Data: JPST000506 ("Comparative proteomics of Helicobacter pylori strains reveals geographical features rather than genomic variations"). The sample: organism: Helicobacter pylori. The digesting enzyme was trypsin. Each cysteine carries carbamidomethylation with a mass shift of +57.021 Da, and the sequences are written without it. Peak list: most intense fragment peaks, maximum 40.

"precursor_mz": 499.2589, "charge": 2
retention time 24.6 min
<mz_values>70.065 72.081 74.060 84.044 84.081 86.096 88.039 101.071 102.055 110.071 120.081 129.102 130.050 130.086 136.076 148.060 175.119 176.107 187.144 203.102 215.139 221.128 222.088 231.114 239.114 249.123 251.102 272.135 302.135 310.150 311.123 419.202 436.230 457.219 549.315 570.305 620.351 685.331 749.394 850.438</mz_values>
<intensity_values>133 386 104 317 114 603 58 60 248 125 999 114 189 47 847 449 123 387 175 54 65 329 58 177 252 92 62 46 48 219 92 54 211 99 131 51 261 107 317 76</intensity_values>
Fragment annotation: {"175.12": "y1 +R", "436.23": "y3 +FN", "549.32": "y4 +I", "620.35": "y5 +A", "749.39": "y6 +E", "850.44": "y7 +T", "249.12": "b2 +FT", "272.14": "y2-NH3", "419.20": "y3-NH3", "231.11": "b2-H2O", "221.13": "a2", "302.14": "internal TEA", "74.06": "imm T", "84.04": "imm E-H2O", "86.10": "imm L/I", "102.06": "imm E", "120.08": "imm F"}
Peptide candidates:
* FTEAIFNR 0.99
Modified residues: none
Chemical formula: C46H68N12O13
Intensity explained: 50%
Backbone bonds with an ion: 6 of 7
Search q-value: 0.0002